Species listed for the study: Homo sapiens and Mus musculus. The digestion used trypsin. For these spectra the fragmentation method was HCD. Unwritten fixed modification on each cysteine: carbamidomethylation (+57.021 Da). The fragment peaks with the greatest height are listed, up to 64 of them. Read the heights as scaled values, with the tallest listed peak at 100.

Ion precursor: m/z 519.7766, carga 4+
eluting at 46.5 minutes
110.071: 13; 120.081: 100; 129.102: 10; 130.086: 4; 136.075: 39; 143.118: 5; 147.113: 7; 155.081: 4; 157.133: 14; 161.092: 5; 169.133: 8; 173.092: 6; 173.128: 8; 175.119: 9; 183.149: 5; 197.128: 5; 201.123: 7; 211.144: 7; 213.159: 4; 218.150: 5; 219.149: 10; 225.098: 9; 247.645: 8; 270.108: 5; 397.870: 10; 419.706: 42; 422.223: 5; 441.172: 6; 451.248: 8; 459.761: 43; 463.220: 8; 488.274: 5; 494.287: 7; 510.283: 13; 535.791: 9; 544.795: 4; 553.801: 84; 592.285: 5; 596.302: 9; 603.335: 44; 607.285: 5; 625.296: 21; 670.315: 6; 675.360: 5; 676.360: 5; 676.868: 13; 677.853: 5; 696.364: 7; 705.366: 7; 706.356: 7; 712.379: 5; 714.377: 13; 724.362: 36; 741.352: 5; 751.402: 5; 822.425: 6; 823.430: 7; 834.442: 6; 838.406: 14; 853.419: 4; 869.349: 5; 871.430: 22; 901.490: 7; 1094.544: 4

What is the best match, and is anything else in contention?
AISHTDVFVSTPVLDRYR
Reliability: confident

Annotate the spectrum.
[(175.12, "y1"), (494.29, "y3"), (247.65, "y3^2"), (459.76, "y7^2"), (510.28, "y8^2"), (553.80, "y9^2"), (603.34, "y10^2"), (676.87, "y11^2"), (834.44, "y14^2"), (625.30, "b6"), (724.36, "b7"), (871.43, "b8"), (677.85, "b13^2"), (592.29, "y4-NH3"), (705.37, "y5-NH3"), (901.49, "y7-NH3"), (451.25, "y7-NH3^2"), (544.80, "y9-H2O^2"), (607.29, "b6-H2O"), (706.36, "b7-H2O"), (853.42, "b8-H2O"), (157.13, "a2"), (696.36, "a7"), (169.13, "int. PV-CO"), (173.13, "int. IS-CO"), (197.13, "int. PV"), (201.12, "int. IS"), (213.16, "int. VL"), (225.10, "int. SH"), (441.17, "int. SHTD"), (463.22, "int. TDVF"), (110.07, "immonium H"), (120.08, "immonium F"), (136.08, "immonium Y")]

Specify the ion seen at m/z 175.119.
The peak at m/z 175.119 comes from y1, that is, the last residue (R), charge 1+.

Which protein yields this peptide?
Protein shisa-6 (SHISA6, Q6ZSJ9, Homo sapiens), residues 423 to 440; it is shared, with other genes numbering 1.